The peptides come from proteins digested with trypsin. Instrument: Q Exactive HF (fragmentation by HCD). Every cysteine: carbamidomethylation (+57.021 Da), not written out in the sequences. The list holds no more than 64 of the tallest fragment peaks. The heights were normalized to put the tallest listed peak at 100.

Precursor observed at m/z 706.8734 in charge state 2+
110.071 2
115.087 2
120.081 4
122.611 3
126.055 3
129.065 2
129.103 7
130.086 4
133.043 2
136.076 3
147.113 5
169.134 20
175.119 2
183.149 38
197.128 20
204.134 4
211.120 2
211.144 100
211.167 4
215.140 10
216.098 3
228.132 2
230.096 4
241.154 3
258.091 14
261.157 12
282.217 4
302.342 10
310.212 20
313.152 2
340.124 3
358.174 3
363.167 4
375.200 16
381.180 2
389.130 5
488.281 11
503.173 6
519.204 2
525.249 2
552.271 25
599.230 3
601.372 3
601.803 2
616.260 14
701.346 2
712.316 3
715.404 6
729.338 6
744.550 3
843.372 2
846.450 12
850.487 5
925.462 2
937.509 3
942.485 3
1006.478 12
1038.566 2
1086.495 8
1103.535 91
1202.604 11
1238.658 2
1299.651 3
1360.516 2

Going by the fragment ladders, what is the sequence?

A precursor at m/z 706.8734 with charge 2+ means a neutral mass of 1411.732 Da.

The y series goes from the C-terminus, and its starting value is water plus a proton (19.018):
y1 147.113: +128.095 = K
y2 204.134: +57.021 = G
y3 261.157: +57.023 = G
y4 375.200: +114.043 = N
y5 488.281: +113.081 = L/I
y6 601.372: +113.091 = L/I
y7 715.404: +114.032 = N
y8 846.450: +131.046 = M
y9 1006.478: +160.028 = C(+57.02)
y10 1103.535: +97.057 = P
y11 1202.604: +99.069 = V
y12 1299.651: +97.047 = P
Spacing between the final y ion and MH+: 113.09 = L/I

The b series goes from the N-terminus, and its starting value is a proton (1.007):
b2 211.144: +210.137 = a gap that could be L/I + P
b3 310.212: +99.068 = V
b? 925.462: +615.250 = unidentified residues

For the matched peptide, LPVPCMNIINGGK, the calculated mass is 1411.732 Da. The steps do not tell L from I, so the letters chosen there are not shown by the ladders.

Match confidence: secure
Peak annotations:
129.103 → y1-H2O
130.086 → y1-NH3
133.043 → Imm-C(cam)
147.113 → y1
169.134 → internal PV-CO
183.149 → a2
197.128 → internal PV
204.134 → y2
211.144 → b2
228.132 → internal NI
230.096 → internal PC-CO
258.091 → internal PC
261.157 → y3
282.217 → a3
310.212 → b3
358.174 → y4-NH3
375.200 → y4
389.130 → internal PCM
488.281 → y5
503.173 → internal PCMN
519.204 → internal CMNI
552.271 → y10^2
601.372 → y6
601.803 → y11^2
616.260 → internal PCMNI
715.404 → y7
729.338 → internal PCMNII
846.450 → y8
925.462 → b8
1006.478 → y9
1086.495 → y10-NH3
1103.535 → y10
1202.604 → y11
1299.651 → y12